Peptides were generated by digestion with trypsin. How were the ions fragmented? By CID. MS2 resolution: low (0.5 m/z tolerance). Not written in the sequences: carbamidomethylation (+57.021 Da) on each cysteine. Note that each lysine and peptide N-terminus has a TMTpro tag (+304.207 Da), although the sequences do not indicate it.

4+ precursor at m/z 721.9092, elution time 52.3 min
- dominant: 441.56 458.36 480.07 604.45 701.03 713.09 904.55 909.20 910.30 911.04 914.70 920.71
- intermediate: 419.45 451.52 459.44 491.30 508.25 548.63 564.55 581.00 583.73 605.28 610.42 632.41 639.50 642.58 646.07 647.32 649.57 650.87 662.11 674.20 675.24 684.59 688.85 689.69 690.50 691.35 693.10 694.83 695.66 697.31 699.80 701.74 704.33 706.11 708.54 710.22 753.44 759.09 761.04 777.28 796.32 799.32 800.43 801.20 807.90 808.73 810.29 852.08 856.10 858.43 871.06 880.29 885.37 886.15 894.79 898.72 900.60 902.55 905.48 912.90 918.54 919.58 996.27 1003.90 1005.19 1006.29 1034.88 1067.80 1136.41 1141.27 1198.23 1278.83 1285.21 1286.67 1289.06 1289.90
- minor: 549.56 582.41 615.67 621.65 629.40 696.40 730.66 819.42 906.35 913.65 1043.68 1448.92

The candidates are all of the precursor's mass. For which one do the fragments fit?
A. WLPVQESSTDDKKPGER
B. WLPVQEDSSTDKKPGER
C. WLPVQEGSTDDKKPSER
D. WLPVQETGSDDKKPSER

Best fit: A

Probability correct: 98%
Peak identities:
- 458.36: y4
- 459.44: y4 M+1
- 491.30: b1
- 581.00: y10^3
- 604.45: b2
- 605.28: b2 M+1
- 662.11: y6^2
- 871.06: y10^2
- 904.55: b16^3
- 914.70: y11^2
- 1141.27: y15^2